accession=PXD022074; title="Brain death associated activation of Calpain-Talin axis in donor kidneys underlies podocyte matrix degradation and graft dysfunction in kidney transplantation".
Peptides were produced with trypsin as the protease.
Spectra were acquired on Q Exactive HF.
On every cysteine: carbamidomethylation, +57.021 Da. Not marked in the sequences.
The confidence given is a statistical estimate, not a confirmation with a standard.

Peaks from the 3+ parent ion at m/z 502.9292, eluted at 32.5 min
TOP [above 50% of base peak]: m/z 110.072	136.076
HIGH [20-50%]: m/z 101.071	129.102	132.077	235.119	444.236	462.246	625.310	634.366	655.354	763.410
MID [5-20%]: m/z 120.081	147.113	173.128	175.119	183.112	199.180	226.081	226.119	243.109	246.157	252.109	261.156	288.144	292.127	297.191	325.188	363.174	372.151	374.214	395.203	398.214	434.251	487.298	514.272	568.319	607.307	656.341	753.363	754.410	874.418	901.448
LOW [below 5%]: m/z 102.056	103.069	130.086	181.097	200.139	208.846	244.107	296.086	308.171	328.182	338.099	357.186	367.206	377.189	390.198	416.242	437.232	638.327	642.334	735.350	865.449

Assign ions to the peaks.
immonium Y 136.08
immonium H 110.07
b5 462.25
y6 655.35
b2 235.12
y1-H2O 129.10
b6 625.31
b5-H2O 444.24
immonium Q 101.07
b7 753.36
b3-H2O 288.14
y2 261.16
y7 754.41
y3 398.21
int(PAG) 226.12
int(SGLH) 395.20
int(PAGV) 325.19
y5 568.32
y9-H2O^2 514.27
a5 434.25
int(HN) 252.11
y1 147.11
b4 363.17
b6-H2O 607.31
int(YQ) 292.13
y6-NH3 638.33
int(GLH) 308.17
b7-H2O 735.35
y1-NH3 130.09
y6^2 328.18
y8-NH3 865.45
b7^2 377.19

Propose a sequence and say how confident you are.
HPAGVYQVSGLHNK
Estimated confidence: high, 90%

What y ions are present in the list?
y1, y2, y3, y5, y6 and y7.

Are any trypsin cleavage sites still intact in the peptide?
No, none.